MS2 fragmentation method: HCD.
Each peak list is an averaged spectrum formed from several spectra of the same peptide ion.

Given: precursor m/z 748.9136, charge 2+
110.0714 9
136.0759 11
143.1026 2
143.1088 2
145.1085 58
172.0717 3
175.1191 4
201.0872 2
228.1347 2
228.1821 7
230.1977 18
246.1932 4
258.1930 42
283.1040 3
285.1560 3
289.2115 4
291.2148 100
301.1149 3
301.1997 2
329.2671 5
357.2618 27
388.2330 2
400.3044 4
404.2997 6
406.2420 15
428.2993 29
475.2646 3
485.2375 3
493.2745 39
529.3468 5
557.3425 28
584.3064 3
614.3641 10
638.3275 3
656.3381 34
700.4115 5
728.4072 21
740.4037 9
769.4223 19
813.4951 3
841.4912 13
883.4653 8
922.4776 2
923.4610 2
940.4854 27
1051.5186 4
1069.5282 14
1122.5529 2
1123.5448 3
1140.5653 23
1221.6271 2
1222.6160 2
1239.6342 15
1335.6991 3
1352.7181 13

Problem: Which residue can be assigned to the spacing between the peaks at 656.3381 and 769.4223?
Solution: Gap 113.0842: leucine or isoleucine (L/I), residue mass 113.0841.

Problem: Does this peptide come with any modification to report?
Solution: Yes. To be listed: an iTRAQ 4-plex tag on the N-terminus and an iTRAQ 4-plex tag on K11.

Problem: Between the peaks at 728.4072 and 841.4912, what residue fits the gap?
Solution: Subtraction gives 113.0840, which matches the residue mass of leucine or isoleucine (L/I) (113.0841).

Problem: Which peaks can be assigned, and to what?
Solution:
| m/z | ion |
|---|---|
| 291.21 | y1 +K[iTRAQ4plex] |
| 406.24 | y2 +D |
| 493.27 | y3 +S |
| 656.34 | y4 +Y |
| 769.42 | y5 +L |
| 883.47 | y6 +N |
| 940.49 | y7 +G |
| 1069.53 | y8 +E |
| 1140.57 | y9 +A |
| 1239.63 | y10 +V |
| 258.19 | b1 +[iTRAQ4plex]-L |
| 357.26 | b2 +V |
| 428.30 | b3 +A |
| 557.34 | b4 +E |
| 614.36 | b5 +G |
| 728.41 | b6 +N |
| 841.49 | b7 +L |
| 388.23 | y2-18 |
| 475.26 | y3-18 |
| 638.33 | y4-18 |
| 922.48 | y7-18 |
| 923.46 | y7-17 |
| 1051.52 | y8-18 |
| 1122.55 | y9-18 |
| 1123.54 | y9-17 |
| 1221.63 | y10-18 |
| 1222.62 | y10-17 |
| 230.20 | a1 |
| 329.27 | a2 |
| 400.30 | a3 |
| 529.35 | a4 |
| 700.41 | a6 |
| 813.50 | a7 |
| 740.40 | p-17(2+) |
| 172.07 | internal-GN |
| 201.09 | internal-AE |
| 228.13 | internal-NL |
| 283.10 | internal-EGN-18 |
| 285.16 | internal-GNL |
| 301.11 | internal-EGN |
| 136.08 | immonium Y |
| 145.11 | intact tag |

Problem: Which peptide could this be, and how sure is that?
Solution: {"[iTRAQ4plex]-LVAEGNLYSDK[iTRAQ4plex]": 0.99}